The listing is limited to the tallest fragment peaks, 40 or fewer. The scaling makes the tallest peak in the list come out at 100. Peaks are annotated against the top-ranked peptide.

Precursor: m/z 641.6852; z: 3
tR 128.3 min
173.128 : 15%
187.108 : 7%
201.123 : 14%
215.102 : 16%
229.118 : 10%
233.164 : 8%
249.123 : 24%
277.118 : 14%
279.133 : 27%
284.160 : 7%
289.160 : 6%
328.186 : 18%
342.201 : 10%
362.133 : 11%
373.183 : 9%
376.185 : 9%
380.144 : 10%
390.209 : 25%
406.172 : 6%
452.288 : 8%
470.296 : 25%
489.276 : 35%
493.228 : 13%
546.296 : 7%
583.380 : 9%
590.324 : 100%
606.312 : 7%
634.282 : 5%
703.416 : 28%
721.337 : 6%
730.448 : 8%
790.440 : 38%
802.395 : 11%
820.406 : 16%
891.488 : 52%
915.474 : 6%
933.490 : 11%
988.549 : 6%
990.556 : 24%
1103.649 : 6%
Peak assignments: y5 at 590.324; y8 at 891.488; y7 at 790.440; y4 at 489.276; y3 at 390.209; y9 at 990.556; b3 at 328.186; b7 at 820.406; b2 at 215.102; int(VT-CO) at 173.128; int(VT) at 201.123; int(LDTY) at 493.228; b8 at 933.490; b7-H2O at 802.395; int(DTY-H2O) at 362.133; int(DTY) at 380.144; int(DL) at 229.118; int(DLL) at 342.201; y3-NH3 at 373.183; a2 at 187.108; b8-H2O at 915.474; y10 at 1103.649; y2 at 289.160
Interpretation: VDLLDTYIVTSITVTNR
ID confidence: 0.99
Alternative assignments: none found
Matched intensity: 69% | Bond coverage: 10 of 16 | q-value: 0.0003 | Precursor neutral mass: 1922.034 Da

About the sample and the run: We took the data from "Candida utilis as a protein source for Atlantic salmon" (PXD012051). Sampled organism(s): Salmo salar. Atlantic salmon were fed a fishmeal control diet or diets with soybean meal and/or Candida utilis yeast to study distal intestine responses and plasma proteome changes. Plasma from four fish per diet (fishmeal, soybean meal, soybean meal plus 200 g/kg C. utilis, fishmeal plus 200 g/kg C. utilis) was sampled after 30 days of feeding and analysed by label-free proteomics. Sample conditions: material: blood plasma. The protease used was trypsin. Spectra were acquired on Q Exactive.